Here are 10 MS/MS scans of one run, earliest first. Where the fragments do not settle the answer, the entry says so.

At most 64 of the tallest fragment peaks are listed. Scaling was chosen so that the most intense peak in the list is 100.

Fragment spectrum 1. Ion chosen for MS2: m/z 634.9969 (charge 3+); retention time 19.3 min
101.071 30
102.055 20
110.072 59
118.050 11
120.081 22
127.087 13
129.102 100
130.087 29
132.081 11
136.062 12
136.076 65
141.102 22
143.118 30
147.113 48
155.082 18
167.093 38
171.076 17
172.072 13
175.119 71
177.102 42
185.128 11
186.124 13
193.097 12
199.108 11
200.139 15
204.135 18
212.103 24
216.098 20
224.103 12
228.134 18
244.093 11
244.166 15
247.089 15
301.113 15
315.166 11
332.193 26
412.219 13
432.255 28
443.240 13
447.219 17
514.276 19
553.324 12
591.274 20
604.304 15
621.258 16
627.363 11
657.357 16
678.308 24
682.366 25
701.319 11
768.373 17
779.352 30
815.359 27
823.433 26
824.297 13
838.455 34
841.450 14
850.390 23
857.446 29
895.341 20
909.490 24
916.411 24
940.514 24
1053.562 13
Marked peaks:
y1	147.113
y3	332.193
y4	447.219
y6	591.274
y7	678.308
y8	779.352
y9	850.390
b1	186.124
b2	315.166
b6	657.357
b8	841.450
b9	940.514
y1-H2O	129.102
y1-NH3	130.087
b8-H2O	823.433
b8-H2O 2+	412.219
internal DGQ	301.113
imm(Q)	101.071
imm(E)	102.055
Likeliest peptide: [Carbamidomethyl]-KEAITGPSVIATSGSDGQK, 0.55; K[Carbamidomethyl]EAITGPSVIATSGSDGQK, 0.10; KE[Carbamidomethyl]AITGPSVIATSGSDGQK, 0.10; other, 0.25
The fragments leave the site open.

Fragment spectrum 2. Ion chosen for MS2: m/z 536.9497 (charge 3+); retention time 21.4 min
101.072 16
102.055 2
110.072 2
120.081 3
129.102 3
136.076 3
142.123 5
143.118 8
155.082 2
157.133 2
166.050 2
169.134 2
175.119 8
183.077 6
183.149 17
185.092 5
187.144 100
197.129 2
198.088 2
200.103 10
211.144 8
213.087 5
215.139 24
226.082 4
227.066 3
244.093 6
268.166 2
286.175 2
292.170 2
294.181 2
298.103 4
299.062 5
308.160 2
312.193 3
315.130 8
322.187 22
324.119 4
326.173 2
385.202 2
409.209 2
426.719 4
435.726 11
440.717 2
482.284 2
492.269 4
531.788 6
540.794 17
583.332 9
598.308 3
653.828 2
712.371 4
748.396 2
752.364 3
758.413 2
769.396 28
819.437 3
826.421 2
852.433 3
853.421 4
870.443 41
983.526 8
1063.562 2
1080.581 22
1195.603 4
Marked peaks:
y1	175.119
y3	482.284
y4	583.332
y4 2+	292.170
y5	712.371
y6	769.396
y6 2+	385.202
y7	870.443
y7 2+	435.726
y8	983.526
y8 2+	492.269
y9	1080.581
y9 2+	540.794
y10	1195.603
y10 2+	598.308
b2	215.139
b3	286.175
y6-NH3	752.364
y7-H2O	852.433
y7-NH3	853.421
y7-H2O 2+	426.719
y9-NH3	1063.562
y9-H2O 2+	531.788
y11-NH3 2+	653.828
b2-H2O	197.129
b3-H2O	268.166
a2	187.144
internal PL-CO	183.149
internal DP-CO	185.092
internal AQ	200.103
internal PL	211.144
internal DP	213.087
internal QD	244.093
internal PLT-H2O	294.181
internal PLT	312.193
internal AQD	315.130
internal DPL	326.173
imm(Q)	101.072
imm(E)	102.055
imm(H)	110.072
Likeliest peptide: TLAQDPLTGETH[Carbamidomethyl]LR, 0.75; other, 0.25

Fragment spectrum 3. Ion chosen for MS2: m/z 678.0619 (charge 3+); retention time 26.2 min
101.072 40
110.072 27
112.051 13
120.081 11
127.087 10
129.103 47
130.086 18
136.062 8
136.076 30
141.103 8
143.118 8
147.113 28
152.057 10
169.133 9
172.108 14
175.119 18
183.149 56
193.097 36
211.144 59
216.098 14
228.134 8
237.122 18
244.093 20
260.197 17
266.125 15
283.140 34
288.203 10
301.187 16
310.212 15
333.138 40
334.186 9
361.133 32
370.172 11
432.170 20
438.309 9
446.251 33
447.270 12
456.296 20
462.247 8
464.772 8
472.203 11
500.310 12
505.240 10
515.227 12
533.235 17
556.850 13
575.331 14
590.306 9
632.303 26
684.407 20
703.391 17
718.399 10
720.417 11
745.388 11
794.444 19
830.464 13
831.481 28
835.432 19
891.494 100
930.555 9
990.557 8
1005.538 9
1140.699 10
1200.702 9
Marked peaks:
y1	147.113
y2	260.197
y7	794.444
y8	891.494
y8 2+	446.251
y9	990.557
y11	1200.702
b2	211.144
b3	310.212
b4	447.270
b5	575.331
b6	703.391
b7	831.481
b8 2+	464.772
b10	1140.699
y1-H2O	129.103
y1-NH3	130.086
y13-NH3 2+	720.417
a2	183.149
internal QS	216.098
internal HQ	266.125
internal PGQ	283.140
internal PVH	334.186
internal PGQS	370.172
internal KPLV	438.309
internal PVHQ	462.247
internal PGQSY	533.235
internal PVHQQ	590.306
internal PGQSYV	632.303
internal PVHQQK	718.399
imm(Q)	101.072
imm(H)	110.072
imm(Y)	136.076
Likeliest peptide: LPVHQQKPLVPGQSYVLK via the M+1 peak, 0.99
PTMs: none; Elemental formula: C95H155N25O24; Share of listed intensity explained: 62%; Bonds covered: 12 of 17; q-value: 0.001

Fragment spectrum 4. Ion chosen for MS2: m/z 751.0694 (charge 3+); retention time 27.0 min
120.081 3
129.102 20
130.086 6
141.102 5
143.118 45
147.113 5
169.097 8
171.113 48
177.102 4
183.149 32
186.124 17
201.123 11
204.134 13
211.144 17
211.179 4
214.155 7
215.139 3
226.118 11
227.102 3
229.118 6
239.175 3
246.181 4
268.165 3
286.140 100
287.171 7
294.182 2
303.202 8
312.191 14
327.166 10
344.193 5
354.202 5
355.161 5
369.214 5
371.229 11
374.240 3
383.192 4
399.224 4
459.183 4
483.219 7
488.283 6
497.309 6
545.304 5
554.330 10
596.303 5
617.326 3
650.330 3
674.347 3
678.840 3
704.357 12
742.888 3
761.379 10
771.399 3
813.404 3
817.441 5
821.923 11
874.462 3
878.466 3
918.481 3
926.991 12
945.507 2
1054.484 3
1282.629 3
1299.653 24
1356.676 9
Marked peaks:
y1	147.113
y2	246.181
y5	488.283
y6	617.326
y7	704.357
y8	817.441
y9	945.507
y12	1299.653
y12 2+	650.330
y13 2+	742.888
y14 2+	771.399
y15 2+	821.923
y16 2+	878.466
y17 2+	926.991
b2	171.113
b3	286.140
b4	399.224
y1-H2O	129.102
y1-NH3	130.086
y12-NH3	1282.629
y15-NH3 2+	813.404
y17-NH3 2+	918.481
a2	143.118
a4	371.229
internal LP-CO	183.149
internal IS	201.123
internal LP	211.144
internal IT	215.139
internal PE	227.102
internal LD	229.118
internal PIT-H2O	294.182
internal PIT	312.191
internal TGK[Carbamidomethyl]	344.193
internal PEQ	355.161
internal PITG	369.214
internal PEQQ	483.219
internal PITGK[Carbamidomethyl]	554.330
internal PEQQI	596.303
Likeliest peptide: GLDLPITGK[Carbamidomethyl]PEQQISEGNAVK, 0.55; GLDLPITGKPE[Carbamidomethyl]QQISEGNAVK, 0.10; other, 0.35
The fragments leave the site open.

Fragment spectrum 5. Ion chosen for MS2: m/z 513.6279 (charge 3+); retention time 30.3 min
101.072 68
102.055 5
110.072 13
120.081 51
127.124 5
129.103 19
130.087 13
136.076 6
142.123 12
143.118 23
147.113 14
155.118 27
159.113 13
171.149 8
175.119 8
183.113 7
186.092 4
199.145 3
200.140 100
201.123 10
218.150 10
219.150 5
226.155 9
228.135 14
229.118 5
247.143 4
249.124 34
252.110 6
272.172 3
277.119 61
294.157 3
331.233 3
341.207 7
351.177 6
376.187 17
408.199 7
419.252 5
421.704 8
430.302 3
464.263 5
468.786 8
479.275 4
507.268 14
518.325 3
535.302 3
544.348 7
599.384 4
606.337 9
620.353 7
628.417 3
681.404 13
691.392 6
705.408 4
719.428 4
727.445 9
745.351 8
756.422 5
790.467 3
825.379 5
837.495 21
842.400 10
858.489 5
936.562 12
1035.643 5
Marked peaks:
y1	147.113
y2	218.150
y3	331.233
y4	430.302
y5	544.348
y6	681.404
y6 2+	341.207
y8	837.495
y8 2+	419.252
y9	936.562
y9 2+	468.786
y10	1035.643
y10 2+	518.325
b2	228.135
y1-H2O	129.103
y1-NH3	130.087
y2-NH3	201.123
a1	101.072
a2	200.140
internal VV-CO	171.149
internal VV	199.145
internal VF-CO	219.150
internal EV	229.118
internal VF	247.143
internal FE-CO	249.124
internal HN	252.110
internal FE	277.119
internal GVH	294.157
internal VHN	351.177
internal VFE	376.187
internal GVHN	408.199
internal HNVL	464.263
imm(E)	102.055
imm(H)	110.072
imm(F)	120.081
Likeliest peptide: [Carbamidomethyl]-AVFEVVGVHNVLAK, 0.70; other, 0.30

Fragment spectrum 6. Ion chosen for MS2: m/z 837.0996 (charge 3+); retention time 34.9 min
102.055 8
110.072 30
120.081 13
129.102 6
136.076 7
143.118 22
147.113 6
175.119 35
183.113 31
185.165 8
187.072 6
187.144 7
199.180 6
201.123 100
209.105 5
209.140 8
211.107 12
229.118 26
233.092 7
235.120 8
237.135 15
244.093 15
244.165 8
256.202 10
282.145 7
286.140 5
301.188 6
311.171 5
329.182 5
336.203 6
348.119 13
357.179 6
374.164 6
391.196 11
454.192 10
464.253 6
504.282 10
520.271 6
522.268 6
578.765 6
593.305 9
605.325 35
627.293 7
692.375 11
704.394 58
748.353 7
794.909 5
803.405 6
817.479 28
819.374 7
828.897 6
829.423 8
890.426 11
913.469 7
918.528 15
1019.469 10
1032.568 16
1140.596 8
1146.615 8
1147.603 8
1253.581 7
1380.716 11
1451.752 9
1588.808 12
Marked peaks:
y1	175.119
y3	391.196
y4	504.282
y5	605.325
y6	704.394
y7	817.479
y8	918.528
y9	1032.568
y10	1146.615
y12	1380.716
y13	1451.752
y14	1588.808
y14 2+	794.909
y21 2+	1140.596
b2	229.118
y3-NH3	374.164
b2-H2O	211.107
b3-H2O	282.145
b5-H2O	454.192
b8-H2O	803.405
b10-H2O 2+	520.271
a1	102.055
a2	201.123
internal AD	187.072
internal HA	209.105
internal VH-CO	209.140
internal VH	237.135
internal ADG	244.093
internal VAD	286.140
internal NTI-H2O	311.171
internal NTI	329.182
internal VHV	336.203
internal ADGI	357.179
imm(H)	110.072
imm(F)	120.081
Likeliest peptide: EVADGIVHVHASFNNTIVTITDR via the M+1 peak, 0.99
PTMs: none; Elemental formula: C109H174N32O36; Share of listed intensity explained: 69%; Bonds covered: 13 of 22; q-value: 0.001; Protein: Small ribosomal subunit protein uS11 (rpsK, A0A177MTP8)

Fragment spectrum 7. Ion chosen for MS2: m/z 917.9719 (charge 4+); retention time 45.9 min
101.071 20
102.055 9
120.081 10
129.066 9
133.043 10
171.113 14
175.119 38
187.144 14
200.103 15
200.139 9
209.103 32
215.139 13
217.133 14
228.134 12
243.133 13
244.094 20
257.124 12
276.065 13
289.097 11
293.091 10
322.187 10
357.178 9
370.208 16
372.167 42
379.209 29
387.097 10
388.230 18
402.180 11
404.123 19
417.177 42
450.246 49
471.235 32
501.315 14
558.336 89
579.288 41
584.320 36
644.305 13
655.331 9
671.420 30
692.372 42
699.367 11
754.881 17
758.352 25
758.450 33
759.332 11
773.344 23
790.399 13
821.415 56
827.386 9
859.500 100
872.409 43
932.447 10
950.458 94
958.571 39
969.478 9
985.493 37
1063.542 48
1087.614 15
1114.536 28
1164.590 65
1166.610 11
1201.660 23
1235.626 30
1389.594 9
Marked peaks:
y1	175.119
y3	388.230
y4	501.315
y5	558.336
y6	671.420
y7	758.450
y8	859.500
y9	958.571
y10	1087.614
y11	1201.660
b2	171.113
b4	370.208
b13 2+	655.331
b15 2+	754.881
b16 2+	790.399
b11-H2O	1063.542
internal AAG	200.103
internal GAQ	257.124
internal LNE	357.178
internal PFGD	417.177
internal PFGDLN	644.305
imm(Q)	101.071
imm(E)	102.055
imm(F)	120.081
Likeliest peptide: LGAQIM[Oxidation]GVHTGLDAQAAGQTPFGDLNEVTSLGLNVR via the M+2 peak, 0.85; other, 0.15
PTMs: oxidation on M6; Elemental formula: C157H256N46O53S; Share of listed intensity explained: 40%; Bonds covered: 15 of 35; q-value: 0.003

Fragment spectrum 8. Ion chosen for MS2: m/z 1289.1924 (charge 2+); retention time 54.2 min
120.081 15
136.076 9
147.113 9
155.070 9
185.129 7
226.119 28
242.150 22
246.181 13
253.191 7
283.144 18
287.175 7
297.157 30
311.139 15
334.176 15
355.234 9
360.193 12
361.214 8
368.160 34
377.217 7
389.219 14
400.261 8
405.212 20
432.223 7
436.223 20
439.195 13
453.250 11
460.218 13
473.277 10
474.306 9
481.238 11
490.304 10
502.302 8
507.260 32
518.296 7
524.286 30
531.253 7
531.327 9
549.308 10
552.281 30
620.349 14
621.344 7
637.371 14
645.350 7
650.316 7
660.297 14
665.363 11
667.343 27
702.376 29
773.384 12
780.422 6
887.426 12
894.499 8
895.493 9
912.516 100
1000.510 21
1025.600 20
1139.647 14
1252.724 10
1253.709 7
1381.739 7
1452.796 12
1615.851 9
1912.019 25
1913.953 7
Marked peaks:
y1	147.113
y2	246.181
y6	645.350
y7	702.376
y9	912.516
y10	1025.600
y11	1139.647
y12	1252.724
y14	1452.796
y15	1615.851
y18	1912.019
b2	311.139
b3	368.160
b4	481.238
b5	552.281
b6	665.363
y9-H2O	894.499
y9-NH3	895.493
a2	283.144
a4	453.250
a5	524.286
a6	637.371
internal LA	185.129
internal PQ	226.119
internal GLA	242.150
internal PQA	297.157
internal YGL	334.176
internal GLAL	355.234
internal YGLA	405.212
internal PQAY	460.218
internal PQAYA	531.253
internal PQAYAE	660.297
imm(F)	120.081
imm(Y)	136.076
Likeliest peptide: FYGLALPQAYAELNLPIGNGIDVK via the M+1 peak, 0.99
PTMs: none; Elemental formula: C121H186N28O34; Share of listed intensity explained: 65%; Bonds covered: 15 of 23; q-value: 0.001

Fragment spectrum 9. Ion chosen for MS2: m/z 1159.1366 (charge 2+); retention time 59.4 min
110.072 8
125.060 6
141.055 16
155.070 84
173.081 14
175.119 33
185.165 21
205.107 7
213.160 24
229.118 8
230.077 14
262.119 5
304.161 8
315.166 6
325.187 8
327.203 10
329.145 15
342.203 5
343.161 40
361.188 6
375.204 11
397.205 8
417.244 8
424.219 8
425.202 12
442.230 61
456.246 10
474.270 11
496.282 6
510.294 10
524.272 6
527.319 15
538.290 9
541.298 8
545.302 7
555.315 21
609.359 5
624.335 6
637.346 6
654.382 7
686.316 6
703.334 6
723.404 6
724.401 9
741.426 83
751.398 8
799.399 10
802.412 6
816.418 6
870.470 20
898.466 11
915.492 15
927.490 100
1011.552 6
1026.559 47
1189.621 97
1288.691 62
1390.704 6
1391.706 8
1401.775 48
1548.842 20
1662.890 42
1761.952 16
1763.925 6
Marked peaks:
y1	175.119
y2	304.161
y3	417.244
y4	545.302
y6	741.426
y7	870.470
y8	927.490
y9	1026.559
y10	1189.621
y11	1288.691
y12	1401.775
y13	1548.842
y14	1662.890
y15	1761.952
b2	213.160
b3	327.203
b4	442.230
b5	555.315
b6	654.382
b8	915.492
y6-NH3	724.401
b4-H2O	424.219
b4-NH3	425.202
b5-NH3	538.290
b7-NH3	751.398
b8-NH3	898.466
b9-NH3	1011.552
a2	185.165
a5	527.319
internal DL	229.118
internal ND	230.077
internal NF	262.119
internal PVQ	325.187
internal VND	329.145
internal NDL	343.161
internal VNF	361.188
internal NFL	375.204
internal LVNF	474.270
Likeliest peptide: LVNDLVNFLVYVGEPVQLER via the M+1 peak, 0.99
PTMs: none; Elemental formula: C107H170N26O31; Share of listed intensity explained: 78%; Bonds covered: 17 of 19; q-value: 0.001

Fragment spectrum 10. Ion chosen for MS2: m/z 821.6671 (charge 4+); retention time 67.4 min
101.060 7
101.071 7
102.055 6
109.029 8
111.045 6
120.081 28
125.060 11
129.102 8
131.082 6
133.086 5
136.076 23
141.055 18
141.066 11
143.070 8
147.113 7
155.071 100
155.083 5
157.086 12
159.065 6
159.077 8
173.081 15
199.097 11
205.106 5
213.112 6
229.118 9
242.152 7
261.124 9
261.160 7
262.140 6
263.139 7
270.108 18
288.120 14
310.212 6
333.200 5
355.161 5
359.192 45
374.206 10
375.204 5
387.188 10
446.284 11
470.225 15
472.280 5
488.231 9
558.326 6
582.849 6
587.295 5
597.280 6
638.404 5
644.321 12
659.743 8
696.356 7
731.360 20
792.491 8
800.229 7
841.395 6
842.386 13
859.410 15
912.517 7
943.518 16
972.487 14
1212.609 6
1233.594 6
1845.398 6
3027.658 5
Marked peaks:
y1	147.113
y2	262.140
y3	359.192
y4	488.231
y5	587.295
y6	644.321
y7	731.360
y8	859.410
y9	972.487
y11	1233.594
b2	159.077
b3	288.120
b4	387.188
y1-H2O	129.102
y4-H2O	470.225
y8-H2O	841.395
y8-NH3	842.386
b2-H2O	141.066
b3-H2O	270.108
b6-H2O	597.280
b7-H2O	696.356
a2	131.082
internal EV	229.118
internal QI	242.152
internal PY	261.124
internal FL	261.160
internal PYL	374.206
internal NFL	375.204
internal PYLLA	558.326
imm(Q)	101.071
imm(E)	102.055
imm(F)	120.081
imm(Y)	136.076
Likeliest peptide: GTEVLDVPYLLATQIDSYANFLQSGVEPDK via the M+1 peak, 0.90
PTMs: none; Elemental formula: C148H228N34O50; Share of listed intensity explained: 53%; Bonds covered: 13 of 29; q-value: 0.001; Protein: DNA-directed RNA polymerase subunit beta (rpoB, A0A291INM5)

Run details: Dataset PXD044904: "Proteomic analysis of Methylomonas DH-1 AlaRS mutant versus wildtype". The biological source of the sample is Methylomonas sp. Sample conditions: strain: DH-1; material: cells; medium: nitrate mineral salts medium with 20% methane. Protein cleavage by trypsin. MS2 spectra: HCD, acquired on Q Exactive Plus.